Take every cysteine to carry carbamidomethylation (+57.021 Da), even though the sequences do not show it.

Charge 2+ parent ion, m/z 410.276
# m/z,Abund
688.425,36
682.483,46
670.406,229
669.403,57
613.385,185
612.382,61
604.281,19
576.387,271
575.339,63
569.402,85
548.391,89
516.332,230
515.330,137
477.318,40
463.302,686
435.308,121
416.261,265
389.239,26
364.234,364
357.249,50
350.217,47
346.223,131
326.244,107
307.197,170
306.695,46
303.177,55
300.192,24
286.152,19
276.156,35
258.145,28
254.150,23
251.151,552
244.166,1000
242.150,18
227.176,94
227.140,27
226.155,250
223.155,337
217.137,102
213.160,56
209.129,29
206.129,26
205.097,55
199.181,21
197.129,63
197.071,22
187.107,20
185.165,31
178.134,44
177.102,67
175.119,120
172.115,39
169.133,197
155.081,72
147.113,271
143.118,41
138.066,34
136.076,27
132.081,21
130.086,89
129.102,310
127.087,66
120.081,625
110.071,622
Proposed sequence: HILVIPK
Reliability: tentative
Also possible: HLLVIPK (tentative)
These differ only by I and L, which have the same mass.
Interpreted peaks, assuming the first:
y2+: 244.166
b4+: 463.302
H immonium: 110.071
b2+: 251.151
b3+: 364.234
a2+: 223.155
y1-H2O+: 129.102
b5+: 576.387
y1+: 147.113
y2-H2O+: 226.155
b3-H2O+: 346.223
a4+: 435.308
int(ILV): 326.244
int(IL): 227.176
y1-NH3+: 130.086
a5+: 548.391
y5+: 569.402
int(LV): 213.160
y3+: 357.249
y6+: 682.483
int(LV-CO): 185.165
y2-NH3+: 227.140
int(IL-CO): 199.181

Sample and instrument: Enzyme used for proteolysis: trypsin. Fragmentation was carried out by HCD, with Orbitrap Exploris 480 as the instrument.